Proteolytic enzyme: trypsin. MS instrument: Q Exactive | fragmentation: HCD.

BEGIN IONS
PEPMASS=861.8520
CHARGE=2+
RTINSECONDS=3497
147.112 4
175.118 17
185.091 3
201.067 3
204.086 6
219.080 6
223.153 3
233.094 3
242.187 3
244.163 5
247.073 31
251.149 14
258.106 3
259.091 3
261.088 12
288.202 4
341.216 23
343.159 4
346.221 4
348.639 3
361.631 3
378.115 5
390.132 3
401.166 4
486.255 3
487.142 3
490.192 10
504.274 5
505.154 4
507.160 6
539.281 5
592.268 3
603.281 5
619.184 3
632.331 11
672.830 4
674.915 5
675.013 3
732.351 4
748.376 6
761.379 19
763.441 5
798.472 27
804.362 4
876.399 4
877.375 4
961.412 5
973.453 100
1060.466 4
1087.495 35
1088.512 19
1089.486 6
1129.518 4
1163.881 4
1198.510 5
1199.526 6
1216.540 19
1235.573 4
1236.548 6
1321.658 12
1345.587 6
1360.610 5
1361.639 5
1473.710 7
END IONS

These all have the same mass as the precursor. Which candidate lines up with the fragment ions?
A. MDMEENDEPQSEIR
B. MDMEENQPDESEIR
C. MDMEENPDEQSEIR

Candidate C, MDMEENPDEQSEIR. Ion matches (b and y): 11 for A, 10 for B and 13 for C.

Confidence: 99%
Fragment assignments:
m/z 175.118: y1
m/z 219.080: a2
m/z 233.094: int. ME-CO
m/z 247.073: b2
m/z 258.106: int. EQ
m/z 259.091: int. EE
m/z 261.088: int. ME
m/z 288.202: y2
m/z 378.115: b3
m/z 390.132: int. MEE
m/z 504.274: y4
m/z 505.154: int. DMEE
m/z 507.160: b4
m/z 632.331: y5
m/z 761.379: y6
m/z 876.399: y7
m/z 973.453: y8
m/z 1087.495: y9
m/z 1198.510: y10-H2O
m/z 1199.526: y10-NH3
m/z 1216.540: y10
m/z 1345.587: y11